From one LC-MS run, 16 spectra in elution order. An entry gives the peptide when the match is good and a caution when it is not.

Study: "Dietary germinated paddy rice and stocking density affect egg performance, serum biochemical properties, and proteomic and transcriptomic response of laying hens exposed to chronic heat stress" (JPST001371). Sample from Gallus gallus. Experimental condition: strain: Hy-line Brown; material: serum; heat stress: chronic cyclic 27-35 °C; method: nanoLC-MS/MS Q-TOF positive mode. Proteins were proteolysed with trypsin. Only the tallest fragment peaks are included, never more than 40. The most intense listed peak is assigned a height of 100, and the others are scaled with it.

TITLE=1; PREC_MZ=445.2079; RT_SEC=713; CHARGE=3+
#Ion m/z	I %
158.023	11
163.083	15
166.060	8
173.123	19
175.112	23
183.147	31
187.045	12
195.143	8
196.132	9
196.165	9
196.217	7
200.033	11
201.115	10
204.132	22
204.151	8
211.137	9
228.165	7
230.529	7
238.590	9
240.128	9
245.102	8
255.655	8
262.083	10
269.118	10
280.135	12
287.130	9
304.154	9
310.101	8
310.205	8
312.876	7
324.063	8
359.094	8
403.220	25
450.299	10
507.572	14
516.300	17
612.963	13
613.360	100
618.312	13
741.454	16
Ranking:
1) DC[+71.0371]C[+71.0371]EKPIVER - 90%
Protein: Albumin (ALB, P19121)
Annotated peaks:
* 175.112 = y1
* 262.083 = a2
* 287.130 = y2-NH3
* 304.154 = y2
* 310.205 = internal PIV
* 403.220 = y3
* 516.300 = y4
* 613.360 = y5
* 741.454 = y6

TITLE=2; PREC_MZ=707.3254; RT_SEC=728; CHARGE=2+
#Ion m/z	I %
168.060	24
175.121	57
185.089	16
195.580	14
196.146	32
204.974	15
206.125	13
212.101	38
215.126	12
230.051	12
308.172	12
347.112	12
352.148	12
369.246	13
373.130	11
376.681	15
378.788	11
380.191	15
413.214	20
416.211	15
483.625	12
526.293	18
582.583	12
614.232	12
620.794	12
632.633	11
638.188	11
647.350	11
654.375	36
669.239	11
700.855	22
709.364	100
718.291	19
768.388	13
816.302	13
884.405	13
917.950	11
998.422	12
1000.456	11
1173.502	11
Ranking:
1) QLC[+71.0371]DDNGALHTR - 90%
Annotated peaks:
* 175.121 = y1
* 413.214 = y3
* 416.211 = b3
* 526.293 = y4
* 654.375 = y6
* 768.388 = y7
* 998.422 = y9

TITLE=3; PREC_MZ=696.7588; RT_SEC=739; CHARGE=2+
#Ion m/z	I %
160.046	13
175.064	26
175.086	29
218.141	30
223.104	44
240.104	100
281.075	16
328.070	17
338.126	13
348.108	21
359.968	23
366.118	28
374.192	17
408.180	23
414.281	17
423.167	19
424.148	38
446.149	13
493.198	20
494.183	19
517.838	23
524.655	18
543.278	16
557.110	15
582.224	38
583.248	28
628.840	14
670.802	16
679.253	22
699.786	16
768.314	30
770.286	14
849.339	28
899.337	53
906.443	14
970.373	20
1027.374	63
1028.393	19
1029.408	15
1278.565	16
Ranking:
1) DSYGAMADC[+71.0371]C[+71.0371]SK - 90%
Protein: Albumin (ALB, P19121)
Annotated peaks:
* 175.064 = a2
* 338.126 = a3
* 348.108 = b3-H2O
* 366.118 = b3
* 408.180 = y3
* 423.167 = b4
* 494.183 = b5
* 582.224 = y4
* 679.253 = y5-H2O
* 768.314 = y6
* 899.337 = y7
* 970.373 = y8
* 1027.374 = y9
* 1028.393 = y9 isotope
* 1029.408 = y9 2nd isotope

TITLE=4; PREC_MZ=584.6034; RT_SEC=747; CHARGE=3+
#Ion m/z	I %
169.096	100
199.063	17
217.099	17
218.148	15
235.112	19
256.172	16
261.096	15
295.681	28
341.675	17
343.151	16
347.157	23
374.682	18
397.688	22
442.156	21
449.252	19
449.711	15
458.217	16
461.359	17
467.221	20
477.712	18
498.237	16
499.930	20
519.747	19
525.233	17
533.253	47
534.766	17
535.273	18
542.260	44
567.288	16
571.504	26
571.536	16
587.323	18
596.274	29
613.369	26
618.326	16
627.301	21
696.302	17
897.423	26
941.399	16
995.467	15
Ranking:
1) KFEHPATAC[+71.0371]YGEEAK - 90%
Protein: Alpha-2-macroglobulin (A2M, A0A8V0ZSN0)
Annotated peaks:
* 218.148 = y2
* 347.157 = b6-NH3++
* 397.688 = b7-NH3++
* 458.217 = y4-H2O
* 519.747 = b9-H2O++
* 525.233 = b4-NH3
* 533.253 = y5
* 542.260 = b4
* 696.302 = y6
* 941.399 = y8

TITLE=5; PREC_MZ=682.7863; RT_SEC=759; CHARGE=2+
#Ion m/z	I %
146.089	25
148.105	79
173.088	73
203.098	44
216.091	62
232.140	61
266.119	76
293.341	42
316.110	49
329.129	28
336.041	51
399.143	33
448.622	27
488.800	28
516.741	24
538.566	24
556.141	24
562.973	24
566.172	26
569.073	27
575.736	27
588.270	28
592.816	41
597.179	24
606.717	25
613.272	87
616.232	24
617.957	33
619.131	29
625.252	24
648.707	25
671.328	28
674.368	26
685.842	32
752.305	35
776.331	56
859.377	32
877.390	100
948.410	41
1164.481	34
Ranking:
1) AEDTATYYC[+71.0371]TR - 90%
Annotated peaks:
* 173.088 = a2
* 316.110 = b3
* 399.143 = b4-H2O
* 613.272 = y4
* 752.305 = b7
* 776.331 = y5
* 859.377 = y6-H2O
* 877.390 = y6
* 948.410 = y7
* 1164.481 = y9

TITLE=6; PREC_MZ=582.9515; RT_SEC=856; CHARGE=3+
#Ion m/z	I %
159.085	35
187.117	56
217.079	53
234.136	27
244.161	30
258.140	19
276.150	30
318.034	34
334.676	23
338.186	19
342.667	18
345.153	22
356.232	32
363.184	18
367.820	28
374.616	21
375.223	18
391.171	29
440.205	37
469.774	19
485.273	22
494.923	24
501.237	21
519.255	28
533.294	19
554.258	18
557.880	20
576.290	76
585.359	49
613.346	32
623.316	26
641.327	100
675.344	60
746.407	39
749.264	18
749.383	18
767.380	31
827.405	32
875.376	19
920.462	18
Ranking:
1) ENRIQWC[+71.0371]AVGKDEK - 90%
Annotated peaks:
* 258.140 = y2-H2O
* 276.150 = y2
* 338.186 = y6++
* 345.153 = internal C[+71.0371]AV
* 391.171 = y3
* 501.237 = b7++
* 519.255 = y4
* 576.290 = y5
* 623.316 = b5-H2O
* 641.327 = b5
* 675.344 = y6
* 746.407 = y7
* 827.405 = b6
* 920.462 = y8

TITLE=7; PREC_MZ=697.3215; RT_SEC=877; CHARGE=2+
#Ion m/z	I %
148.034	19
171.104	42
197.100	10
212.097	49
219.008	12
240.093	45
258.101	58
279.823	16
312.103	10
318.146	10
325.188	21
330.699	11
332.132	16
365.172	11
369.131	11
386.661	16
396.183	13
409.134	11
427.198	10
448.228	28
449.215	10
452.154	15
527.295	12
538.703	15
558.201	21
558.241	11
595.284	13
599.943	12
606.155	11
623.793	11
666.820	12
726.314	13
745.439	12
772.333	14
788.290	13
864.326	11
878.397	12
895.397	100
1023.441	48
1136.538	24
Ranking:
1) EQLQGNEFVC[+71.0371]R - 90%
Protein: Ig-like domain-containing protein (A0A8V0XEJ5)
Annotated peaks:
* 240.093 = b2-H2O
* 258.101 = b2
* 332.132 = y2-NH3
* 448.228 = y3
* 595.284 = y4
* 623.793 = y10-H2O++
* 878.397 = y7-NH3
* 895.397 = y7
* 1023.441 = y8
* 1136.538 = y9

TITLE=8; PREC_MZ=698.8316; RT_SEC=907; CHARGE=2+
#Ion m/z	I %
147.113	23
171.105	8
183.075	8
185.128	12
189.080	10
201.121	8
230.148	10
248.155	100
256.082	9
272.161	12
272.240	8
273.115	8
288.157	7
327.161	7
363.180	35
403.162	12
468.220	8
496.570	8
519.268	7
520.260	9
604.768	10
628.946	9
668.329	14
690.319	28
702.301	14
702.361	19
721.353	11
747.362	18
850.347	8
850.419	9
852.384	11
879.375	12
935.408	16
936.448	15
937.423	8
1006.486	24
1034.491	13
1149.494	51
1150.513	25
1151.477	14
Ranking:
1) RPC[+71.0371]FTAMGVDTK - 90%
Protein: Albumin (ALB, P19121)
Annotated peaks:
* 147.113 = y1
* 230.148 = y2-H2O
* 248.155 = y2
* 363.180 = y3
* 403.162 = internal MGVD
* 468.220 = b8++
* 519.268 = y5
* 690.319 = precursor-NH3++
* 721.353 = y7
* 747.362 = b6
* 935.408 = b8
* 1006.486 = a9
* 1034.491 = b9
* 1149.494 = b10
* 1150.513 = b10 isotope

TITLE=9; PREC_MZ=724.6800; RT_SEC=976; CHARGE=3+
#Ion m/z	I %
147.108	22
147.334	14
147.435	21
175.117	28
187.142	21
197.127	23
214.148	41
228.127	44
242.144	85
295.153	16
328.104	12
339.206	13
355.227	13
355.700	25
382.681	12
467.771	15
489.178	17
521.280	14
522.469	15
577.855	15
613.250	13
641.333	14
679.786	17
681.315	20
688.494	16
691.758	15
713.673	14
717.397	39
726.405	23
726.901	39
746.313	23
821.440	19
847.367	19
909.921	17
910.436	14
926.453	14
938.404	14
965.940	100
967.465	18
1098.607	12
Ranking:
1) LQLNNLRAEDTGTYYC[+71.0371]AR - 90%
Annotated peaks:
* 175.117 = y1
* 214.148 = a2
* 242.144 = b2
* 355.227 = b3
* 746.313 = y5
* 847.367 = y6
* 965.940 = y16++

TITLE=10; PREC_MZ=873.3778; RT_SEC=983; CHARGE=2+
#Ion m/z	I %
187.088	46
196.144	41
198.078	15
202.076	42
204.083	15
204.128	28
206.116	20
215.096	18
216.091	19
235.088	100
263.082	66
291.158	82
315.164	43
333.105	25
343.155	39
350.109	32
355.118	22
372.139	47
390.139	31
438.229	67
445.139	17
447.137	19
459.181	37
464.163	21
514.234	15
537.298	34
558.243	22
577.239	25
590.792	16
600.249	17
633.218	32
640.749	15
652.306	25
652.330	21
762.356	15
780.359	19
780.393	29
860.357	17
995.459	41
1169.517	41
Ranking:
1) MMSNLC[+71.0371]SQQDVFSGK - 90%
Protein: Albumin (ALB, P19121)
Annotated peaks:
* 202.076 = internal SN
* 204.128 = y2
* 215.096 = internal DV
* 216.091 = internal SQ
* 235.088 = a2
* 263.082 = b2
* 291.158 = y3
* 315.164 = internal SNL
* 343.155 = internal QDV
* 350.109 = b3
* 390.139 = internal C[+71.0371]SQ
* 438.229 = y4
* 447.137 = b4-NH3
* 459.181 = internal SQQD
* 464.163 = b4
* 537.298 = y5
* 577.239 = b5
* 652.330 = y6
* 762.356 = y7-H2O
* 780.393 = y7
* 995.459 = y9
* 1169.517 = y10

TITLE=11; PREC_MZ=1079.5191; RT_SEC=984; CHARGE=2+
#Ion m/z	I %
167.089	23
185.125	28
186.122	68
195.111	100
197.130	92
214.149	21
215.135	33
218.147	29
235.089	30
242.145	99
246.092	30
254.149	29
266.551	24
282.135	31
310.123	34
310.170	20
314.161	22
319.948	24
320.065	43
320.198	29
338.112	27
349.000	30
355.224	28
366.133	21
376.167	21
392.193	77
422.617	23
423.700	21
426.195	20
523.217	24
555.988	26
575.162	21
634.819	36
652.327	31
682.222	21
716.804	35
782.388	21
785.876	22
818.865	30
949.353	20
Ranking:
1) LQLNNLRAEDTATYYC[+71.0371]AK - 90%
Annotated peaks:
* 214.149 = a2
* 218.147 = y2
* 242.145 = b2
* 355.224 = b3
* 392.193 = y3
* 634.819 = b11++

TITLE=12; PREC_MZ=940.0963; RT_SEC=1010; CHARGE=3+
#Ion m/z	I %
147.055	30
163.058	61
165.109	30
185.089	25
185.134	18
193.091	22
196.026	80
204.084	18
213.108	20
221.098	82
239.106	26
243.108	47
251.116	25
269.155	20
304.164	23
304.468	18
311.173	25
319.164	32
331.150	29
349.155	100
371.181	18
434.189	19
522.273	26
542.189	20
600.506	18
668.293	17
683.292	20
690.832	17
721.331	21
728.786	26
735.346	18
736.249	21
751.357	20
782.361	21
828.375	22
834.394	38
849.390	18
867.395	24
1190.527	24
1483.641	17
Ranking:
1) HTTVNENAPDQKDEYELLC[+71.0371]LDGSR - 90%
Annotated peaks:
* 221.098 = b2-H2O
* 239.106 = b2
* 319.164 = y3
* 434.189 = y4
* 668.293 = b12++
* 721.331 = y6
* 834.394 = y7
* 849.390 = b8-H2O
* 867.395 = b8
* 1190.527 = y20++
* 1483.641 = y12

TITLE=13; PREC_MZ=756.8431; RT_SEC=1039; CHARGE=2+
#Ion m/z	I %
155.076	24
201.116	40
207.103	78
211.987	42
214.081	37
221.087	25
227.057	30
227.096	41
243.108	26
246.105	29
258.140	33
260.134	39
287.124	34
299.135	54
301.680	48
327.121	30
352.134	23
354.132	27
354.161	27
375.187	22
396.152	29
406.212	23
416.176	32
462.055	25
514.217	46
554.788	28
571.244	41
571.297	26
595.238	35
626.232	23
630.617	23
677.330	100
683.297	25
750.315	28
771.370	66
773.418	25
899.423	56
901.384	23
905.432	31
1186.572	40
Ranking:
1) YYC[+71.0371]LQGTQFYR - 90%
Annotated peaks:
* 299.135 = a2
* 327.121 = b2
* 771.370 = y6
* 899.423 = y7
* 1186.572 = y9

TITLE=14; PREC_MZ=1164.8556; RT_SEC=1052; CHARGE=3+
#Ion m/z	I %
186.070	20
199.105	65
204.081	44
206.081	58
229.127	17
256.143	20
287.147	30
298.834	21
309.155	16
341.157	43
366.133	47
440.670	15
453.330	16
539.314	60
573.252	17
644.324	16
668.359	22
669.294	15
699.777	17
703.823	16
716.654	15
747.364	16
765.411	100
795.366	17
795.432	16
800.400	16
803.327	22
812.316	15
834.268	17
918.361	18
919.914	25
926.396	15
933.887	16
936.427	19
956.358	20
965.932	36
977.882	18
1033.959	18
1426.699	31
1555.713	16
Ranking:
1) SKPWGENIC[+71.0371]NHVEDASVEC[+71.0371]SGTEIPEPGPLR - 60%
Annotated peaks:
* 199.105 = b2-NH3
* 341.157 = internal PWG
* 539.314 = y5
* 668.359 = y6
* 669.294 = b11++
* 765.411 = y7
* 919.914 = b16++
* 1033.959 = b18++
* 1426.699 = y13
* 1555.713 = y14

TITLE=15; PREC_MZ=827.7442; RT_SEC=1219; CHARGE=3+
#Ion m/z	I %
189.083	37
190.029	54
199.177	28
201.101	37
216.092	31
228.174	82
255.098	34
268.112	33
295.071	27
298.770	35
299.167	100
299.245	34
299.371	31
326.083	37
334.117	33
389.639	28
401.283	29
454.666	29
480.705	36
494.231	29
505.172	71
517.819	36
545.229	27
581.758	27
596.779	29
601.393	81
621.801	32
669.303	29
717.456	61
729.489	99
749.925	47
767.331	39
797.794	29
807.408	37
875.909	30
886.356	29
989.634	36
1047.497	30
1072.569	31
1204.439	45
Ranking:
1) TNC[+71.0371]DLLHDHGEADFLKSILIR - 90%
Protein: Albumin (ALB, P19121)
Annotated peaks:
* 216.092 = b2
* 401.283 = y3
* 505.172 = b4
* 601.393 = y5
* 729.489 = y6
* 749.925 = y13++
* 807.408 = y14++
* 989.634 = y8

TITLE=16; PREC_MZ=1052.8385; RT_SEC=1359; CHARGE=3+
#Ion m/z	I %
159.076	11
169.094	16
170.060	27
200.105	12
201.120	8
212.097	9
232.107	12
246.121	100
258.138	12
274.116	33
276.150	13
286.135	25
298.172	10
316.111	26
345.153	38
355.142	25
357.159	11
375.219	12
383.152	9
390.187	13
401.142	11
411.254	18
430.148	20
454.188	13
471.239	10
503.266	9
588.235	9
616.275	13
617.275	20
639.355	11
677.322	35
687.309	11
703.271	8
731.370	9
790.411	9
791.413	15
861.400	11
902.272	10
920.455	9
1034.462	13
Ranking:
1) C[+71.0371]VANEDAPEC[+71.0371]SKPLPSIILDEIC[+71.0371]QVEK - 90%
Protein: Albumin (ALB, P19121)
Annotated peaks:
* 169.094 = internal AP
* 201.120 = internal SI
* 246.121 = a2
* 258.138 = y2-H2O
* 274.116 = b2
* 276.150 = y2
* 298.172 = internal LPS
* 316.111 = internal EDA
* 345.153 = b3
* 375.219 = y3
* 401.142 = internal PEC[+71.0371]
* 411.254 = internal LPSI
* 430.148 = internal ANED
* 471.239 = internal ILDE
* 503.266 = y4
* 588.235 = b5
* 639.355 = internal PSIILD
* 677.322 = y5
* 703.271 = b6
* 790.411 = y6
* 1034.462 = y8